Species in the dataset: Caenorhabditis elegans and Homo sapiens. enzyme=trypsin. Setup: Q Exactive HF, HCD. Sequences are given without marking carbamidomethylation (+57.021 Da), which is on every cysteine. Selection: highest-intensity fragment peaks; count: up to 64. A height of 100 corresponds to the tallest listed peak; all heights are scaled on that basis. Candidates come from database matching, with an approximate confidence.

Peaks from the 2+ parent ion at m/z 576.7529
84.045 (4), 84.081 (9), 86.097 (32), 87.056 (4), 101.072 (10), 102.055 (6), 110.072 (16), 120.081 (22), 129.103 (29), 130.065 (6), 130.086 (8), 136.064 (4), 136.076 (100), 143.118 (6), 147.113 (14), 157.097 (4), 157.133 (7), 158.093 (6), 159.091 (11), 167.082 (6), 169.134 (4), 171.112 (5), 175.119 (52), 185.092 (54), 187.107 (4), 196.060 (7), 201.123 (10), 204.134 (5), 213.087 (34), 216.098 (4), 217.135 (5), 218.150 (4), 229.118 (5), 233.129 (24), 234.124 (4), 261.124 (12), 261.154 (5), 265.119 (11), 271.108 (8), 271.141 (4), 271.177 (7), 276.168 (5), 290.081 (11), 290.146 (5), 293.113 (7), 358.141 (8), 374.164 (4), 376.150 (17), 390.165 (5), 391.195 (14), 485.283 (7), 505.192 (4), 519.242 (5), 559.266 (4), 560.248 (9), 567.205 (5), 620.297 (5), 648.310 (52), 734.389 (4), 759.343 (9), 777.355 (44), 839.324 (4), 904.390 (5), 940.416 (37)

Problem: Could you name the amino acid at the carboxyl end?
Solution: R, arginine.

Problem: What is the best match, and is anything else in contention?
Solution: {"DPYEAWTDR": "firm, 99%"}

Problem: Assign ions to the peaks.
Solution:
  136.076 imm Y
  185.092 a2
  175.119 y1
  648.310 y5
  777.355 y6
  940.416 y7
  213.087 b2
  233.129 internal-PY-CO
  376.150 b3
  391.195 y3
  261.124 internal-PY
  159.091 imm W
  265.119 internal-YE-CO
  759.343 y6-H2O
  560.248 y4-NH3
  358.141 b3-H2O
  293.113 internal-YE
  102.055 imm E
  158.093 y1-NH3
  519.242 y8++
  290.146 y2
  390.165 internal-PYE
  374.164 y3-NH3
  505.192 b4
  84.045 imm E-H2O
  559.266 y4-H2O

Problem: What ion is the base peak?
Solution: The peak at m/z 136.076 belongs to imm Y, i.e. the immonium ion of tyrosine.